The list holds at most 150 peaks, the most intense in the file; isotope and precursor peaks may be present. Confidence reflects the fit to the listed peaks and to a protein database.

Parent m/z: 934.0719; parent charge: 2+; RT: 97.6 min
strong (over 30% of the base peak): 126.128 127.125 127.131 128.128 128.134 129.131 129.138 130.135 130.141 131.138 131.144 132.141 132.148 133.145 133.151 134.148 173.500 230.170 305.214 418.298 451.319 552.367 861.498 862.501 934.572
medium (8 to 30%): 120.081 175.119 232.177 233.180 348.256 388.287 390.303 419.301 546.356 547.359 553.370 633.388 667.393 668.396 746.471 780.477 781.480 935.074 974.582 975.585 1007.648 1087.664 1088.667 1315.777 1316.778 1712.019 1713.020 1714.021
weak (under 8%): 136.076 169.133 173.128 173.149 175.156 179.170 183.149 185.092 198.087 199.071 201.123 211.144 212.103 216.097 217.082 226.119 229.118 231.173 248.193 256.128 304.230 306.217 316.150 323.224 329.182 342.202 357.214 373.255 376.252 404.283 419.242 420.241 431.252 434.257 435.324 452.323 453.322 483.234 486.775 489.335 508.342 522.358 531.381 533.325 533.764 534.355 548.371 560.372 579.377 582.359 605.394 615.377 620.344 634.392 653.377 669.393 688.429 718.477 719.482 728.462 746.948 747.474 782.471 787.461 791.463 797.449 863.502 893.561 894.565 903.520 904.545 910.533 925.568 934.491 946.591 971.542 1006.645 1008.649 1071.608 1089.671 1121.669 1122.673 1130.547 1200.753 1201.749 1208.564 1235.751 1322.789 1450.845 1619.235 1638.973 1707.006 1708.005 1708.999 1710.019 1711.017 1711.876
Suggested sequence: [TMTpro]-LQSLDLLLDTK[TMTpro] (99%)
PTMs: a TMTpro tag on the N-terminus and a TMTpro tag on K11 | Molecular formula: C72[13C]14H149N15[15N]4O25 | Precursor mass error: -1.6 ppm | Share of listed intensity explained: 79% | Observed mass: 1866.129 Da | Residues whose order the peaks leave open: none
Assignments:
mz,ion
132.14,reporter
127.13,reporter
129.13,reporter
131.14,reporter
129.14,reporter
126.13,reporter
131.14,reporter
128.13,reporter
128.13,reporter
132.15,reporter
133.15,reporter
127.13,reporter
130.14,reporter
134.15,reporter
133.15,reporter
130.14,reporter
418.30,b1
451.32,y1
552.37,y2
305.21,intact tag
861.50,b5
862.50,b5 isotope
974.58,b6
390.30,a1
667.39,y3
546.36,b2
975.59,b6 isotope
633.39,b3
553.37,y2 isotope
780.48,y4
781.48,y4 isotope
1087.66,b7
1316.78,b9 isotope
419.30,b1 isotope
668.40,y3 isotope
1315.78,b9
746.47,b4
547.36,b2 isotope
452.32,y1 isotope
894.57,y5 isotope
893.56,y5
747.47,b4 isotope
1201.75,b8 isotope
1006.65,y6
229.12,internal-LD
718.48,a4
615.38,b3-18
1200.75,b8
605.39,a3
634.39,b3 isotope
863.50,b5 2nd isotope
316.15,internal-SLD
1121.67,y7
946.59,a6
728.46,b4-18
534.36,y2-18
217.08,internal-DT
199.07,internal-DT-18
719.48,a4 isotope
329.18,internal-QSL
453.32,y1 2nd isotope
198.09,internal-QS-18
306.22,intact tag isotope
201.12,internal-SL
342.20,internal-LDL
173.13,internal-SL-28
216.10,internal-QS

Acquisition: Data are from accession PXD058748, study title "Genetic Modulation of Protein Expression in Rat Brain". Sample source (organism): Rattus norvegicus. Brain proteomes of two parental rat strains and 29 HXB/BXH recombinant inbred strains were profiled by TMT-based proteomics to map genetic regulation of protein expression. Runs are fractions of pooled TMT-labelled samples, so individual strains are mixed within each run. Sample conditions: material: whole brain. The proteins underwent trypsin digestion. Tandem mass spectra were obtained on Orbitrap Fusion by means of HCD fragmentation.